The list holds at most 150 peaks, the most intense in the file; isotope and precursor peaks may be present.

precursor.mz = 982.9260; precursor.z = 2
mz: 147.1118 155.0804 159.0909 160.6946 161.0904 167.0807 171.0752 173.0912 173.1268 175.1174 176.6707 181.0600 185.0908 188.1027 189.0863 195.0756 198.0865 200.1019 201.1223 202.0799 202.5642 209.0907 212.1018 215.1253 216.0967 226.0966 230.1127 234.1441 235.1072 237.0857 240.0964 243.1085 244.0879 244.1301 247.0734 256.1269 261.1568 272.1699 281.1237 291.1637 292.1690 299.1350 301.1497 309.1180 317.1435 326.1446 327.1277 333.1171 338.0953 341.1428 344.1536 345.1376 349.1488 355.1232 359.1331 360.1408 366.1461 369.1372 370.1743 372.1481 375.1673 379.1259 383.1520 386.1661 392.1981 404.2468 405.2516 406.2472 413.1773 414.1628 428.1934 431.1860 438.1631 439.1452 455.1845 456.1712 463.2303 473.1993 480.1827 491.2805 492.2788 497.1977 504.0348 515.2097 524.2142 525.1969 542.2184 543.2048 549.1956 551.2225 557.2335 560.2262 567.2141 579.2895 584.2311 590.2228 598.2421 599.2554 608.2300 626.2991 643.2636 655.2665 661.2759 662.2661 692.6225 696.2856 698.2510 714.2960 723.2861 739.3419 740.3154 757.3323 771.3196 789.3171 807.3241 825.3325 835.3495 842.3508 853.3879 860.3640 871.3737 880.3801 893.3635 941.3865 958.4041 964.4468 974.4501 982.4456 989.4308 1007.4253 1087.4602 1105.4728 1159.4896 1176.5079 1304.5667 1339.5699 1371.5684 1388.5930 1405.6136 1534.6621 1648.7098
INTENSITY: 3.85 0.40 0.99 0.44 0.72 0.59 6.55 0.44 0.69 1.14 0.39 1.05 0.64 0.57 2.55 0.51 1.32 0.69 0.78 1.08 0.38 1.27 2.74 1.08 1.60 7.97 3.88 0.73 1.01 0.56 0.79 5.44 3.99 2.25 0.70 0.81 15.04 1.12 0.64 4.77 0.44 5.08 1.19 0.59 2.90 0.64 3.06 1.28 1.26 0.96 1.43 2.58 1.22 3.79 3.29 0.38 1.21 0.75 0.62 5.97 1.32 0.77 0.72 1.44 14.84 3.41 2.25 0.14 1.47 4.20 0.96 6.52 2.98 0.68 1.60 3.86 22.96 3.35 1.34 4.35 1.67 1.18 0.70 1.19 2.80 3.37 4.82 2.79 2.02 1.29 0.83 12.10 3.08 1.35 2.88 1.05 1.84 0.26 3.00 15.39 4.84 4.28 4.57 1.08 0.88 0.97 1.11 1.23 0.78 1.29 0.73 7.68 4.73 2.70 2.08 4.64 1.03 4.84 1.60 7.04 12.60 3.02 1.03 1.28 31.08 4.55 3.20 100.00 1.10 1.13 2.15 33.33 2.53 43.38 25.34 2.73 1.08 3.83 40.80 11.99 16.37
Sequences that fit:
  STQNETQAFSNMYAMNK | 99%
Monoisotopic mass: 1963.8404 Da
Intensity explained: 64%
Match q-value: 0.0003
Observed mass: 1963.837 Da
Stretches of unproven order: S1-T2
Interpreted peaks: y1+ (147.1118), y2+ (261.1568), y3+ (392.1981), y4+ (463.2303), y5+ (626.2991), y6+ (757.3323), y7+ (871.3737), y8+ (958.4041), y9+ (1105.4728), y10+ (1176.5079), y11+ (1304.5667), y12+ (1405.6136), y13+ (1534.6621), y14+ (1648.7098), b2+ (189.0863), b3+ (317.1435), b4+ (431.1860), b5+ (560.2262), b6+ (661.2759), b8+ (860.3640), b9+ (1007.4253), y2-NH3+ (244.1301), y3-NH3+ (375.1673), y6-NH3+ (740.3154), y8-NH3+ (941.3865), y9-H2O+ (1087.4602), y10-NH3+ (1159.4896), y12-NH3+ (1388.5930), y15-NH3++ (880.3801), b2-H2O+ (171.0752), b3-H2O+ (299.1350), b4-H2O+ (413.1773), b4-NH3+ (414.1628), b5-H2O+ (542.2184), b5-NH3+ (543.2048), b6-H2O+ (643.2636), b7-H2O+ (771.3196), b8-H2O+ (842.3508), b9-H2O+ (989.4308), a2+ (161.0904), int. QA (200.1019), int. SN (202.0799), int. TQ-H2O (212.1018), int. TQ (230.1127), int. FS (235.1072), int. QN (243.1085), int. TQA (301.1497), int. TQN-H2O (326.1446), int. NET-H2O (327.1277), int. TQN (344.1536), int. NET (345.1376), int. FSN (349.1488), int. MYA (366.1461), int. QNE (372.1481), int. TQNE (473.1993)

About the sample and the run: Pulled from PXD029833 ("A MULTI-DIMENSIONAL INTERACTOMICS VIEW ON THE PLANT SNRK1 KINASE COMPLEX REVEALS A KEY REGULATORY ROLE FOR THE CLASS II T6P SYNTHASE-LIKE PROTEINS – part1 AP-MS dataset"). Taxon: Arabidopsis thaliana. For digestion, trypsin was used.